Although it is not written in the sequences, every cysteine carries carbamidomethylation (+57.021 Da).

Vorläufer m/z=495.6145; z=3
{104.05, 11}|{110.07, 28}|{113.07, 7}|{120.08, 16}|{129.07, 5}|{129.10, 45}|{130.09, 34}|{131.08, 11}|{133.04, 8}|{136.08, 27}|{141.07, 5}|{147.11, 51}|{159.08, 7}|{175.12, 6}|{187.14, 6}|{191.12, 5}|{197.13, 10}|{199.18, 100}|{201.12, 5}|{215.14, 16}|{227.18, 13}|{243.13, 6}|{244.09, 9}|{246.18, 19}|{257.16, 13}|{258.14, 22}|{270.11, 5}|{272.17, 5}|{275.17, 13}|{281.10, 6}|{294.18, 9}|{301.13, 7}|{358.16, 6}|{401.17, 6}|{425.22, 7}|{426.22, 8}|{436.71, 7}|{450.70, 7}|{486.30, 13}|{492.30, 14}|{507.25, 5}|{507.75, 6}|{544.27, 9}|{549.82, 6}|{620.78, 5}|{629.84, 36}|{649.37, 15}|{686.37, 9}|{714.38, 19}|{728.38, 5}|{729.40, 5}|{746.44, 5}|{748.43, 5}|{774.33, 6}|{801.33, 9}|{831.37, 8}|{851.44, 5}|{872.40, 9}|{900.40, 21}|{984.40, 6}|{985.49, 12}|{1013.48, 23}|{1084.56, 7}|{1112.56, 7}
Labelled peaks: 129.10 y1-H2O | 130.09 y1-NH3 | 133.04 immonium C(cam) | 147.11 y1 | 199.18 a2 | 227.18 b2 | 246.18 y2 | 492.30 y10^2+ | 549.82 y11^2+ | 629.84 y12^2+ | 686.37 y13^2+
Best candidate: LICDGRPASGVLVK
Chance of being right: 0.90
PTMs: only the fixed ones | Calculated mass: 1483.8181 Da | Precursor error: +2.4 ppm | Matched intensity: 40% | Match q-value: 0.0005 | Observed mass: 1483.822 Da | Order not shown by the fragments: G5-L12

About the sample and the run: Digestion protease: trypsin. Acquired with HCD fragmentation.